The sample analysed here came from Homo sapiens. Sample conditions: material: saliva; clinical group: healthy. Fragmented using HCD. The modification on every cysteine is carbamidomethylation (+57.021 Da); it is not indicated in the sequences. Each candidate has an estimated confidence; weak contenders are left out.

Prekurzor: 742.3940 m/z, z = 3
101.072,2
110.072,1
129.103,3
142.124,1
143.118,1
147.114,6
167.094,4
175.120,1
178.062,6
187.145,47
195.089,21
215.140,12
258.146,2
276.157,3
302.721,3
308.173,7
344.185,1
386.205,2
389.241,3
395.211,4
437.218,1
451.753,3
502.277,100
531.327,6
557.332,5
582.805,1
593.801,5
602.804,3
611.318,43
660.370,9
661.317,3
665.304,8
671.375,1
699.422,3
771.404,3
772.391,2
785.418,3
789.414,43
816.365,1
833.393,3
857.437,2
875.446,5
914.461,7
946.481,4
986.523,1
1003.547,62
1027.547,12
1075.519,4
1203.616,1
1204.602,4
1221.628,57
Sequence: TMM[+15.9949]RKAIRGHLENNPALEK, 0.55 or TM[+15.9949]MRKAIRGHLENNPALEK, 0.45
These differ only in where the modification sits.
Neutral mass: 2224.160 Da
Peak assignments under the best match:
* 110.07 = Imm-H
* 129.10 = y1-H2O
* 147.11 = y1
* 258.15 = y2-H2O
* 276.16 = y2
* 308.17 = internal-GHL
* 389.24 = y3
* 437.22 = internal-GHLE
* 557.33 = y5
* 582.81 = y10 2+
* 602.80 = y11-NH3 2+
* 611.32 = y11 2+
* 671.38 = y6
* 785.42 = y7
* 914.46 = y8
* 1027.55 = y9
* 1203.62 = y11-H2O
* 1204.60 = y11-NH3
* 1221.63 = y11